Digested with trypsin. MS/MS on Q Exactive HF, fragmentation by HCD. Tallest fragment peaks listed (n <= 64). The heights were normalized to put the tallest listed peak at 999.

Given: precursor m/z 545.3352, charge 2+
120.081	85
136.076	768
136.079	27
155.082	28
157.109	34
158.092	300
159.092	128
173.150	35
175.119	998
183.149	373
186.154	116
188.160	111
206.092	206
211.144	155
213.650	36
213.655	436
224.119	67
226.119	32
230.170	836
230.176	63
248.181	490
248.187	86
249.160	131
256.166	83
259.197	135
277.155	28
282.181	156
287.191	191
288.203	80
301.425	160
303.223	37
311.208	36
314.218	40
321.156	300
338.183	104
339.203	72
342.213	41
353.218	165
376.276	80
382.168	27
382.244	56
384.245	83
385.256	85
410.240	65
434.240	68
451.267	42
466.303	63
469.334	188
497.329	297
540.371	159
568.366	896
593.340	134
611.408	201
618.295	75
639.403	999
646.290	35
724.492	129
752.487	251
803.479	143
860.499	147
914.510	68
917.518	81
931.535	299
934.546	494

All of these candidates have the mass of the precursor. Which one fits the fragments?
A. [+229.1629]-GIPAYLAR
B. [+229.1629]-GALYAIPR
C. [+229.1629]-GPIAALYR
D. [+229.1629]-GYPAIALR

C: [+229.1629]-GPIAALYR.

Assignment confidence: high
Ions assigned: 639.403 is b5, 175.119 is y1, 568.366 is b4, 230.170 is intact tag, 136.076 is imm(Y), 183.149 is int(PI-CO), 158.092 is y1-NH3, 321.156 is y2-NH3, 497.329 is b3, 752.487 is b6, 611.408 is a5, 287.191 is b1, 469.334 is a3, 353.218 is int(PIAA), 540.371 is a4, 282.181 is int(PIA), 211.144 is int(PI), 803.479 is y7, 259.197 is a1, 593.340 is y5, 249.160 is int(LY-CO), 724.492 is a6, 338.183 is y2, 256.166 is int(IAA), 384.245 is b2, 434.240 is y3-NH3, 466.303 is int(PIAAL), 451.267 is y3, 157.109 is y1-H2O, 277.155 is int(LY)